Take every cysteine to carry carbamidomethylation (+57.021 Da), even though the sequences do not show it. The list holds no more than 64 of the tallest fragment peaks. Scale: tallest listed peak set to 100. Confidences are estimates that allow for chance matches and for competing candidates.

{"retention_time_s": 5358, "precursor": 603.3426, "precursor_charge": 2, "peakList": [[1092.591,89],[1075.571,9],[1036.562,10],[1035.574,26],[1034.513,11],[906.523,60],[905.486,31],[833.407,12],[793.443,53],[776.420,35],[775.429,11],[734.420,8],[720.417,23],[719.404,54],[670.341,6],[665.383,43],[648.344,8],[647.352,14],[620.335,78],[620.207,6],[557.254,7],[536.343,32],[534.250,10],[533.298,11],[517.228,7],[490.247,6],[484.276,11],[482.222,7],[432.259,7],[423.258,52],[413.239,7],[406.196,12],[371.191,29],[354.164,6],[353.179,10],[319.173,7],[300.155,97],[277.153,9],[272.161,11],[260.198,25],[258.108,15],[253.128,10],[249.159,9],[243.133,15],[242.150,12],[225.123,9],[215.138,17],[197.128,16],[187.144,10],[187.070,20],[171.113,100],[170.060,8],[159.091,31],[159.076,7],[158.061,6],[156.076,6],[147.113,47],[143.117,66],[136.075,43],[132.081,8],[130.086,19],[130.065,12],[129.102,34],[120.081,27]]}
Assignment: LGELQELYLK 0.99
Modifications: none | Elemental formula: C56H92N12O17 | Intensity explained: 69% | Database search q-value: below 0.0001 | Species: Homo sapiens | Precursor neutral mass: 1204.671 Da | Cleavage: one end was not made by the enzyme | Order not fixed by the main ion series: none
Labelled peaks: 171.113: b2, 300.155: b3, 1092.591: y9, 143.117: a2, 906.523: y7, 793.443: y6, 423.258: y3, 147.113: y1, 665.383: y5, 136.075: imm(Y), 776.420: y6-NH3, 129.102: y1-H2O, 536.343: y4, 371.191: int. ELQ, 1035.574: y8, 260.198: y2, 187.070: int. GE, 130.086: y1-NH3, 215.138: int. EL-CO, 243.133: int. EL, 258.108: int. QE, 406.196: int. ELY, 242.150: int. LQ, 775.429: y6-H2O, 272.161: a3, 484.276: int. LQEL, 353.179: int. ELQ-H2O, 225.123: int. EL-H2O, 1075.571: y9-NH3, 249.159: int. LY-CO, 277.153: int. LY, 159.076: int. GE-CO, 413.239: b4, 670.341: b6

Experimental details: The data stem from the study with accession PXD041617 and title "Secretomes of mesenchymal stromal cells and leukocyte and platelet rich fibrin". Sample species: Homo sapiens. Experimental condition: material: L-PRF conditioned medium; extract: conditioned medium, 3 kDa ultrafiltration. The peptides result from digestion with trypsin. Instrument and fragmentation method: LTQ Orbitrap Elite, HCD.